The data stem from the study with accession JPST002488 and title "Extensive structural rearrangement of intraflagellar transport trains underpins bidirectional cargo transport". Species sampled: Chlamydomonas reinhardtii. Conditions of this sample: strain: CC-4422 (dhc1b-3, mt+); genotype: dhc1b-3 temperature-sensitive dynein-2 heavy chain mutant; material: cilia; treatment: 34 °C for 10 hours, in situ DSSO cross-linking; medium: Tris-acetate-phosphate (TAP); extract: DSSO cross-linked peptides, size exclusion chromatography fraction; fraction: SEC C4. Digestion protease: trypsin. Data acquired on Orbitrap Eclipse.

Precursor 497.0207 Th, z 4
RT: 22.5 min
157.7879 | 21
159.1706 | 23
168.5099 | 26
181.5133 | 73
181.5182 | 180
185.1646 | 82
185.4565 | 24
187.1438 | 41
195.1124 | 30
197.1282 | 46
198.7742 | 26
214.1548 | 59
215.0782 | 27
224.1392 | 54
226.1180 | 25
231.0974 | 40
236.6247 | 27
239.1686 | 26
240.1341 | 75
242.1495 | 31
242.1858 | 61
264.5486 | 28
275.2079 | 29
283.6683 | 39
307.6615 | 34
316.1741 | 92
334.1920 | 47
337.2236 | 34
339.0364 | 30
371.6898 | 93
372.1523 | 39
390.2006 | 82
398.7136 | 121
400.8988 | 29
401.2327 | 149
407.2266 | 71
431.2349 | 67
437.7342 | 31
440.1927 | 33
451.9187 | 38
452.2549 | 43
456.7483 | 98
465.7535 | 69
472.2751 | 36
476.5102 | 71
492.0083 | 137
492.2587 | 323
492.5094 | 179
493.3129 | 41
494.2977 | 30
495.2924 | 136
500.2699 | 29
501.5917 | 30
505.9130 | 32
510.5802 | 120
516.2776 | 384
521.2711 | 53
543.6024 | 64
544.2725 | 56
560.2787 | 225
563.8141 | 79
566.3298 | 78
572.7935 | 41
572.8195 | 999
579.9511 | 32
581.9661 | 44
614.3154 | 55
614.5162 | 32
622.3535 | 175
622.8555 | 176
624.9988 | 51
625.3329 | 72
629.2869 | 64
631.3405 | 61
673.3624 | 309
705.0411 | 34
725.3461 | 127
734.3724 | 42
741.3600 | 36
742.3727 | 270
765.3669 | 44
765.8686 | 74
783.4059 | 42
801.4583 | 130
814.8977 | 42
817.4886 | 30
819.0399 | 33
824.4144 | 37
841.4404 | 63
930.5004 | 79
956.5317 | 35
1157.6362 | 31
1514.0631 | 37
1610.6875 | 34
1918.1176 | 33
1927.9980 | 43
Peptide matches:
1. LKEENQVLTEKLEQQR | 99%
Molecular formula: C84H145N25O30
Precursor mass error: -2.6 ppm
Intensity explained: 50%
Bond coverage: 11 of 15
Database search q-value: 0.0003
Residues the ladder does not order: L1-K2, Q14-R16
Labelled peaks: 572.8195 -> y(9)^2+ | 516.2776 -> y(8)^2+ | 673.3624 -> y(5) | 742.3727 -> b(6) | 560.2787 -> y(4) | 622.8555 -> y(10)^2+ isotope | 622.3535 -> y(10)^2+ | 401.2327 -> y(6)^2+ | 801.4583 -> y(6) | 725.3461 -> b(6)-NH3 | 456.7483 -> y(7)-H2O^2+ | 371.6898 -> b(6)^2+ | 563.8141 -> y(9)-H2O^2+ | 930.5004 -> y(7) | 465.7535 -> y(7)^2+ | 431.2349 -> y(3) | 841.4404 -> b(7) | 242.1858 -> b(2) | 614.3154 -> b(5) | 581.9661 -> y(14)^3+ | 231.0974 -> int TE | 372.1523 -> int ENQ | 824.4144 -> b(7)-NH3 | 472.2751 -> a(4) | 307.6615 -> b(5)^2+ | 500.2699 -> b(4)